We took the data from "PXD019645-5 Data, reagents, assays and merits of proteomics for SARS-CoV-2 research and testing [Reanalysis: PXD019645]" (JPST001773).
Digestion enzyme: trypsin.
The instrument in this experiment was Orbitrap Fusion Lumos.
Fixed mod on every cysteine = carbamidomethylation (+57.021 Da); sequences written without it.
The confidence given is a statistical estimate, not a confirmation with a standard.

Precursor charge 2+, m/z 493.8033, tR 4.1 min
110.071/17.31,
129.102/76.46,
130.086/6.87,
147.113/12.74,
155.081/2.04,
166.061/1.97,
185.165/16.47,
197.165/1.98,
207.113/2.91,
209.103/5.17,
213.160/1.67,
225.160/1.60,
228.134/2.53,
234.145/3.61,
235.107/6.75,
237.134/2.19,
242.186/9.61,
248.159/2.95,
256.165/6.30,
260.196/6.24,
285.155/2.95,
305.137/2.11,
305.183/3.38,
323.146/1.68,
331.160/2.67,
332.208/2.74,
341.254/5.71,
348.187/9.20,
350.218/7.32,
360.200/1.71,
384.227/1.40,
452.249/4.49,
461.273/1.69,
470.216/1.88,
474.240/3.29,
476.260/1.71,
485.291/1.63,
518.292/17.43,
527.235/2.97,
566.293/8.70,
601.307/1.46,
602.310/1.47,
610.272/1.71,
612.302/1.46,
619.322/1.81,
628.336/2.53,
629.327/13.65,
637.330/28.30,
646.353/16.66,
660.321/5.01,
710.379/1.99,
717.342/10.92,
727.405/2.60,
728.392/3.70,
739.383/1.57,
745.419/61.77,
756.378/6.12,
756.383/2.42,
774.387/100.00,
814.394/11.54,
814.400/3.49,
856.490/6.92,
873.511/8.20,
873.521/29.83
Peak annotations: 129.102 is y1-18, 130.086 is y1-17, 147.113 is y1, 225.160 is b2-17, 234.145 is y2, 242.186 is b2, 285.155 is internal VQG, 331.160 is y3-17, 341.254 is b3, 348.187 is y3, 461.273 is y4, 485.291 is p-17^2, 518.292 is y5, 628.336 is y6-18, 629.327 is y6-17, 646.353 is y6, 727.405 is y7-18, 728.392 is y7-17, 745.419 is y7, 856.490 is y8-17, 873.511 is y8
Suggested sequence: IKVQGLNSK
Probability: 99%
Mods: none
Chemical formula: C43H79N13O13
Theoretical neutral mass: 985.5920 Da
Cleavages seen: 8 of 8
Measured neutral mass: 985.592 Da
Residues whose order the peaks leave open: none